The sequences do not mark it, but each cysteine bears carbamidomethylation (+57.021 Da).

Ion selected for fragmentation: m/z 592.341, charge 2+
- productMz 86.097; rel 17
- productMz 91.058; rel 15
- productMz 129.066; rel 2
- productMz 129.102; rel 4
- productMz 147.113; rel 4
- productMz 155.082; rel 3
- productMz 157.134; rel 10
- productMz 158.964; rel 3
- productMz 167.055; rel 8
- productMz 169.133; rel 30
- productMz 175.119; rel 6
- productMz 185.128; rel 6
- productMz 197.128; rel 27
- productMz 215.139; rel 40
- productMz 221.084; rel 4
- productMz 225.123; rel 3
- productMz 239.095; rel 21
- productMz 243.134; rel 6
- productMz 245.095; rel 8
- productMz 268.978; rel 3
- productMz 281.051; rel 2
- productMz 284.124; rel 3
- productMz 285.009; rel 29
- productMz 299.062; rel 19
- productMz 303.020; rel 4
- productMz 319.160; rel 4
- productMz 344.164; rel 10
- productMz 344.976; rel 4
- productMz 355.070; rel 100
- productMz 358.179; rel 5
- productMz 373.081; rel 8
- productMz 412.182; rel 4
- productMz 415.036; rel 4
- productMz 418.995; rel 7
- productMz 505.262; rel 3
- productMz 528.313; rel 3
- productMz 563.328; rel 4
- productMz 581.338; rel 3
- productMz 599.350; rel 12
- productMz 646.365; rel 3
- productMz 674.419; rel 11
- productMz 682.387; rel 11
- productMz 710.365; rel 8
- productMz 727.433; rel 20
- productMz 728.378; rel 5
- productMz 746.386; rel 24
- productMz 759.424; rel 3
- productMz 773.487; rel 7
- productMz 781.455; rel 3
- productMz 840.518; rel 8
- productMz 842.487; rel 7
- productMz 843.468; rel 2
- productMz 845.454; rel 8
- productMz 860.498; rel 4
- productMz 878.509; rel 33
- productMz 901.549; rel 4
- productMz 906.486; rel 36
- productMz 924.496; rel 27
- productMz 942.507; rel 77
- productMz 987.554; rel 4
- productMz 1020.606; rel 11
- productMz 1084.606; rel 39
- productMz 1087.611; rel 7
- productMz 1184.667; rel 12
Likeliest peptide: VPM(+15.99)LPVLVGDK, 0.99
PTMs: oxidation on M3
Chemical formula: C54H94N12O15S
Intensity explained: 22%
Bond coverage: 6 of 10
From protein: Protoheme IX farnesyltransferase (ctaB, A0A2K5APY4)
Position in protein: 202-212
Protein's organism: Candidatus Nitrosocaldus
Order taken from the database: P5-V8, G9-D10
Explained peaks:
- y1, 147.113
- y3, 319.160
- y7, 727.433
- y8, 840.518
- y9, 987.554
- y10, 1084.606
- b2, 197.128
- b3, 344.164
- y1-H2O, 129.102
- y10-CH4SO, 1020.606
- a2, 169.133
- imm(L/I), 86.097

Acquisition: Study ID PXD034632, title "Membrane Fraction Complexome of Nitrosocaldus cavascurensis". The sample was obtained from Candidatus Nitrosocaldus cavascurensis. Experimental condition: material: cell membrane fraction; medium: freshwater medium with 1 mM ammonium chloride and 1 mM pyruvate; setting: bioreactor batch culture at 68 °C, pH 7.0; extract: n-dodecyl-beta-D-maltoside solubilized membrane proteins, blue-native PAGE gel bands. Proteolytic enzyme: trypsin. Source instrument: Q Exactive HF. Note that fragments of known charge are reported as if singly charged.